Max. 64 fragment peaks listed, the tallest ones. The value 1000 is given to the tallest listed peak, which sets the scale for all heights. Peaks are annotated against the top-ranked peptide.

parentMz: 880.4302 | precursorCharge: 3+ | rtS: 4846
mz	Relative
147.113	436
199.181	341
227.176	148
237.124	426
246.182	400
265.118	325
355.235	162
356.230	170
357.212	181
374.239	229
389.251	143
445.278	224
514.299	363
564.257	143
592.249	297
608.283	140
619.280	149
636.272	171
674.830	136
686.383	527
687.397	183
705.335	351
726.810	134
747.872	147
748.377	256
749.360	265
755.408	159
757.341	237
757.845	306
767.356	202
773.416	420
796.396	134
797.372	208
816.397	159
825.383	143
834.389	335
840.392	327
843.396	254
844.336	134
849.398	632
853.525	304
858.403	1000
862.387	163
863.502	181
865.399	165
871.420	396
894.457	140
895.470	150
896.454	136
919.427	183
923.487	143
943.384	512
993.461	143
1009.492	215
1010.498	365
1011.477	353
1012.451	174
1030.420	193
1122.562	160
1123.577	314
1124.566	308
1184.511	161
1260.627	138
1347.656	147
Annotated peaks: 849.40 [b15^2], 147.11 [y1], 199.18 [a2], 840.39 [b15-H2O^2], 757.85 [y15-NH3^2+i], 757.34 [y15-NH3^2], 355.24 [b3], 227.18 [b2], 389.25 [y3], 923.49 [b7]
Call: LIQFHFHWGSSDGQGSEHTVNKK [0.90]
Modifications: none
Chemical formula: C118H171N35O35
Intensity explained: 18%
Bonds covered: 6 of 22
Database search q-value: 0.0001
Species: Rattus norvegicus
Order not fixed by the main ion series: F4-H7, W8-G15, S16-V20, N21-K22

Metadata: Species sampled: Rattus norvegicus. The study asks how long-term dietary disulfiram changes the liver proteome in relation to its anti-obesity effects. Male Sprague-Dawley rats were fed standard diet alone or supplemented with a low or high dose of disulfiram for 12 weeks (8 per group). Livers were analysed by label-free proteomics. Enzyme: trypsin. Peptides were fragmented with HCD and the spectra were recorded on Q Exactive.